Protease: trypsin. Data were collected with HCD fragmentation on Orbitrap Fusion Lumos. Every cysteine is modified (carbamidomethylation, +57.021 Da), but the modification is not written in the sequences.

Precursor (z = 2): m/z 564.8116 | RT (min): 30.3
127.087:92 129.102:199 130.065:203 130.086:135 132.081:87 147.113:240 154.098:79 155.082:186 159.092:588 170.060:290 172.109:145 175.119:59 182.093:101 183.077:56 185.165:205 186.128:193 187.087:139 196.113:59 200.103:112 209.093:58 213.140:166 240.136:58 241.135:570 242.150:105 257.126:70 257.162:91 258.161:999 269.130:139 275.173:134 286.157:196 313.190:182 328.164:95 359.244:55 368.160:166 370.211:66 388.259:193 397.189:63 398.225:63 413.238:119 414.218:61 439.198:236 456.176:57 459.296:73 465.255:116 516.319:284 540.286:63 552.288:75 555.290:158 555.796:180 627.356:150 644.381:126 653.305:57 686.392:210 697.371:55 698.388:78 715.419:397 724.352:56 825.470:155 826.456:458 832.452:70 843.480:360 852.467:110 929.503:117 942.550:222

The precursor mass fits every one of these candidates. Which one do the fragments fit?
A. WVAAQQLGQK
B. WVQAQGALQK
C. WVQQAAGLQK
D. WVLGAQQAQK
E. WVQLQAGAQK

WVQAQGALQK, choice B. Count of matched b and y ions: 5 for A, 11 for B, 9 for C, 5 for D and 7 for E.

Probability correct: 0.99
Peak identities:
y1-H2O 129.102
y1-NH3 130.086
y1 147.113
W immonium 159.092
int(QA-CO) 172.109
int(QA) 200.103
int(LQ) 242.150
int(AQG) 257.126
y2-H2O 257.162
a2 258.161
y2 275.173
b2 286.157
int(ALQ) 313.190
int(QAQ) 328.164
int(QGAL) 370.211
y3 388.259
b3-NH3 397.189
b3 414.218
y4 459.296
y5 516.319
y6-NH3 627.356
y6 644.381
b6-NH3 653.305
y7-NH3 698.388
y7 715.419
b7-NH3 724.352
y8-NH3 826.456
y8 843.480
y9 942.550